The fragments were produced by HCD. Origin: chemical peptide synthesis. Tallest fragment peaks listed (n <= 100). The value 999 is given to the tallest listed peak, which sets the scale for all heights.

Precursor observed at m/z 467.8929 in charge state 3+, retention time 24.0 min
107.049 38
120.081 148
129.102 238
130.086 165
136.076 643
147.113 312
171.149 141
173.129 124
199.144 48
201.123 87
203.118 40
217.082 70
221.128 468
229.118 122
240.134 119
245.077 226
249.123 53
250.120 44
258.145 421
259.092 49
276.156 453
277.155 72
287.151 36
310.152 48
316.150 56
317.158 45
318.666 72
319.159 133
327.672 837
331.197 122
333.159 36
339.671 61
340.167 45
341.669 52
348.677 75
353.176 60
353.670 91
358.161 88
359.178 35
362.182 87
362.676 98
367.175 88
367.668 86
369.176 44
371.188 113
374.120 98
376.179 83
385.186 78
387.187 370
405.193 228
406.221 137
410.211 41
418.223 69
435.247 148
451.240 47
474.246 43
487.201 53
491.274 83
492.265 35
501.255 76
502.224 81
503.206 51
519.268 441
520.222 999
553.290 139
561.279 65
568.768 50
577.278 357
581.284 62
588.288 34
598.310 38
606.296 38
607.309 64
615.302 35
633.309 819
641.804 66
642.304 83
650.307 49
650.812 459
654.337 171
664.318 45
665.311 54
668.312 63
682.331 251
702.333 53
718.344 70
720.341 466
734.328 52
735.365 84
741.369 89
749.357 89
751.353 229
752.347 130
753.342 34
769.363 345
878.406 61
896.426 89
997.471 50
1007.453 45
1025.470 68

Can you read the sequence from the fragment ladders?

The precursor is at m/z 467.8929, its charge is 3+, and its neutral mass is 1400.657 Da.

y series, read from the C-terminus, starting from water plus a proton (19.018):
y1 147.113: +128.095 = K
y2 276.156: +129.043 = E
y4 520.222: +244.066 = a gap that fits D + E (order open)
y5 633.309: +113.087 = L/I
y6 720.341: +87.032 = S
From the last y ion to the intact peptide (MH+): 681.32 = a gap, left open

Reading from the N-terminal end, the b series starts at a proton (1.007):
b2 249.123: +248.116 = a gap that fits F + T (order open)
b4 519.268: +270.145 = a gap that fits N + R (order open)
b5 682.331: +163.063 = Y
b6 769.363: +87.032 = S
b8 997.471: +228.108 = a gap that fits D + L/I, or E + V, or M + P (order open)
Between the last b ion and the whole peptide (MH+ - H2O): 386.18 = a gap, left open

Given the precursor mass, the b ion at 997.471 and the y ion at 520.222 break bonds that are 115.02 apart: D
Given the precursor mass, the b ion at 997.471 and the y ion at 276.156 break bonds that are 129.04 apart: E

The steps fix {248.116}{270.145}YSLDEEK, where a mass stands for residues that they leave open. Each L may be isoleucine.

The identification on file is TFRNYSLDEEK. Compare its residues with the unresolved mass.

TF weighs 248.116, for the gap of 248.116.
RN weighs 270.144, for the gap of 270.145.
Whole peptide: calculated 1400.657 Da, measured 1400.657.

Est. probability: 0.99
Peak annotations: 520.222 -> y4; 633.309 -> y5; 136.076 -> Imm-Y; 221.128 -> a2; 720.341 -> y6; 650.812 -> y10²⁺; 276.156 -> y2; 519.268 -> b4; 258.145 -> y2-H2O; 387.187 -> y3-H2O; 577.278 -> y9²⁺; 769.363 -> b6; 147.113 -> y1; 682.331 -> b5; 129.102 -> y1-H2O; 751.353 -> b6-H2O; 245.077 -> DE internal; 654.337 -> a5; 130.086 -> y1-NH3; 120.081 -> Imm-F; 173.129 -> SL-CO internal; 229.118 -> LD internal; 374.120 -> DEE internal; 741.369 -> a6; 358.161 -> LDE internal; 201.123 -> SL internal; 376.179 -> b6-H2O²⁺; 491.274 -> a4; 642.304 -> y10-NH3²⁺; 385.186 -> b6²⁺; 501.255 -> b4-H2O; 217.082 -> DE-CO internal; 418.223 -> FRN internal; 641.804 -> y10-H2O²⁺; 581.284 -> FRNY internal; 316.150 -> SLD internal; 665.311 -> b5-NH3; 249.123 -> b2; 487.201 -> LDEE internal; 702.333 -> y6-H2O; 341.669 -> b5²⁺; 568.768 -> y9-NH3²⁺; 997.471 -> b8; 259.092 -> EE internal; 664.318 -> b5-H2O; 317.158 -> y5²⁺; 203.118 -> b3²⁺; 333.159 -> b5-NH3²⁺; 615.302 -> y5-H2O